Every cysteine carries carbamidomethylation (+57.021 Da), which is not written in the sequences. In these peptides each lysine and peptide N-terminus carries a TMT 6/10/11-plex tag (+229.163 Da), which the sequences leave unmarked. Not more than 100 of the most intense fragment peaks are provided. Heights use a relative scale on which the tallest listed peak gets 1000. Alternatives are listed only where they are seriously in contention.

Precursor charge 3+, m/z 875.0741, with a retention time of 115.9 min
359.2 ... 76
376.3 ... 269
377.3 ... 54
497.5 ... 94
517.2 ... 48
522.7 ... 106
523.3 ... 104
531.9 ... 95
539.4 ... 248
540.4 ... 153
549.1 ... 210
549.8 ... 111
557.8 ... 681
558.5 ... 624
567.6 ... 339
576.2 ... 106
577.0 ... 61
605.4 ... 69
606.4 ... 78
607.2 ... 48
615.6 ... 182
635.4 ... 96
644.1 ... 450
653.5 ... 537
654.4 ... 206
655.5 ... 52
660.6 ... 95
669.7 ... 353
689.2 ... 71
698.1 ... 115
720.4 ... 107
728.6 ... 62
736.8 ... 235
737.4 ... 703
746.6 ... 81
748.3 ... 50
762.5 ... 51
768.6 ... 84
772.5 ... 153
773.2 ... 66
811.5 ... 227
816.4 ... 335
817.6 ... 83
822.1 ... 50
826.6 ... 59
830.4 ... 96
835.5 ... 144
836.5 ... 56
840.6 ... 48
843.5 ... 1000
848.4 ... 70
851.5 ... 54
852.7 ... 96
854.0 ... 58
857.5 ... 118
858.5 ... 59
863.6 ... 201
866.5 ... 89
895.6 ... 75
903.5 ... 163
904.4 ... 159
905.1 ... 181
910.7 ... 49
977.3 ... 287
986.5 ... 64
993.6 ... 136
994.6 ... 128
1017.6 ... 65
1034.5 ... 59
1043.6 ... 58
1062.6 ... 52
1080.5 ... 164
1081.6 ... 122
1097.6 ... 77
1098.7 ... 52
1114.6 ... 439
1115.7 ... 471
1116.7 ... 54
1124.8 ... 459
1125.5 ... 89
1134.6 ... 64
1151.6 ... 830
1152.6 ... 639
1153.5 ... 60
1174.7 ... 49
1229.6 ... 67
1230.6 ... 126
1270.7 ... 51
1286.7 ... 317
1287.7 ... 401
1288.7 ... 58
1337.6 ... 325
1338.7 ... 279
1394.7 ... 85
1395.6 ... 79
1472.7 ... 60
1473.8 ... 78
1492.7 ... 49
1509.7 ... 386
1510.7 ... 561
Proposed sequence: M(ox)DIDDGTSAWGDPNSYNYK - 99%
Precursor error: +2.1 ppm
Cleavages seen: 16 of 18
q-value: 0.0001
Protein's organism: Homo sapiens
Precursor neutral mass: 2622.200 Da
Residues the ladder does not order: D2-I3, S15-Y16
Peak identities:
y1 +K: 376.3
y2 +Y: 539.4
y3 +N: 653.5
y5 +SY: 903.5
y6 +N: 1017.6
y7 +P: 1114.6
y7++: 557.8
y8 +D: 1229.6
y8++: 615.6
y9 +G: 1286.7
y9++: 644.1
y10 +W: 1472.7
y10++: 736.8
y11++ +A: 772.5
y13++ +TS: 866.5
b1 +M(ox): 377.3
b3 +DI: 605.4
b4 +D: 720.4
b5 +D: 835.5
b7 +GT: 993.6
b8 +S: 1080.5
b9 +A: 1151.6
b9++: 576.2
b10 +W: 1337.6
b10++: 669.7
b11 +G: 1394.7
b11++: 698.1
b12 +D: 1509.7
b18++: 1124.8
y7-NH3: 1097.6
y13-H2O++: 857.5
b9-H2O++: 567.6
b10-H2O++: 660.6
b12-H2O++: 746.6
y4 or y12++: 816.4
y3 iso1: 654.4
b5 iso1: 836.5
b8 iso1: 1081.6
y7-NH3 iso1: 1098.7
b9 iso1: 1152.6
b10 iso1: 1338.7
b11 iso1: 1395.6

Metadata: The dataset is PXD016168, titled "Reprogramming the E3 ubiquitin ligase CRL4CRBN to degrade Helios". The material is from Homo sapiens. Conditions of this sample: run type: fraction series; strain: Jurkat; material: cells; health: T-cell acute lymphoblastic leukemia cell line; time: 4 hours; tmt channels: vehicle (DMSO) x3, ALV1 1 µM, ALV2 1 µM; fraction: 19. The protease used was trypsin. Which instrument and fragmentation? Orbitrap Fusion Lumos and CID. MS2 resolution: low (0.5 m/z tolerance).